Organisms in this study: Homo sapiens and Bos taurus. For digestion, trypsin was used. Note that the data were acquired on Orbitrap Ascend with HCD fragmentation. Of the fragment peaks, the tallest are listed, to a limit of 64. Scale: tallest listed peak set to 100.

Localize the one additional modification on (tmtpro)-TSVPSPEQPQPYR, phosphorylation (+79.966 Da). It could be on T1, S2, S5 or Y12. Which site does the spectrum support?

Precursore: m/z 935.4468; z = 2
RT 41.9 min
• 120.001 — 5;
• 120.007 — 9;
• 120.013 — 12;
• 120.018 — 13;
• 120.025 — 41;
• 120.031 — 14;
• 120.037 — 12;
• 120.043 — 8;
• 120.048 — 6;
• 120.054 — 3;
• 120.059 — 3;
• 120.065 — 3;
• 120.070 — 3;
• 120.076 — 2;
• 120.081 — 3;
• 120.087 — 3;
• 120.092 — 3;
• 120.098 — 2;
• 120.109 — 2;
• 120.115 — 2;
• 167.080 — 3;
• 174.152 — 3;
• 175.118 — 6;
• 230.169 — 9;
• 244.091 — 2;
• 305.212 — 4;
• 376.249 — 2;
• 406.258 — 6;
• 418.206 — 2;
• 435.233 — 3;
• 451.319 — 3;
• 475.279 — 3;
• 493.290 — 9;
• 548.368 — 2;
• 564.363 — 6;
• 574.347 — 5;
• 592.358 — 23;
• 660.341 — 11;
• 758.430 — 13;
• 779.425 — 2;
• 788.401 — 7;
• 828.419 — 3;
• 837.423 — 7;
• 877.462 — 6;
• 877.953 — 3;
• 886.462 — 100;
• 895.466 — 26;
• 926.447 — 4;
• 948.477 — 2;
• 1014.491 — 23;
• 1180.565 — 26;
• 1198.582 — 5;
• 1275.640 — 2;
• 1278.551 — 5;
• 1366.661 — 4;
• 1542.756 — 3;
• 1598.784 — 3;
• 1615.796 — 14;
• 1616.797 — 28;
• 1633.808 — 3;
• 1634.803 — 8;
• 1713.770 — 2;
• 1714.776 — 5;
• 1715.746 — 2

So it is S5: (tmtpro)-TSVPS(ph)PEQPQPYR. Looking at b2 at 493.290, b3 at 592.358 and y10 at 1278.551, the match is with S5, not with S2. Localization to S5 is in line with b1 at 406.258, b2 at 493.290 and b3 at 592.358; localization to T1 is not. The site that agrees with y5 at 660.341, y6 at 788.401 and y8 at 1014.491 is S5 and not Y12.

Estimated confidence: 0.99
Fragment annotation: 175.12 y1 +R, 435.23 y3 +PY, 660.34 y5 +PQ, 788.40 y6 +Q, 1014.49 y8 +PE, 1278.55 y10 +PS(ph), 406.26 b1 +(tmtpro)-T, 493.29 b2 +S, 592.36 b3 +V, 418.21 y3-NH3, 1180.57 y10-H3PO4, 1366.66 y12-H3PO4, 475.28 b2-H2O, 574.35 b3-H2O, 758.43 b5-H3PO4, 564.36 a3, 886.46 parent-H3PO4++, 926.45 parent-H2O++, 305.21 whole tag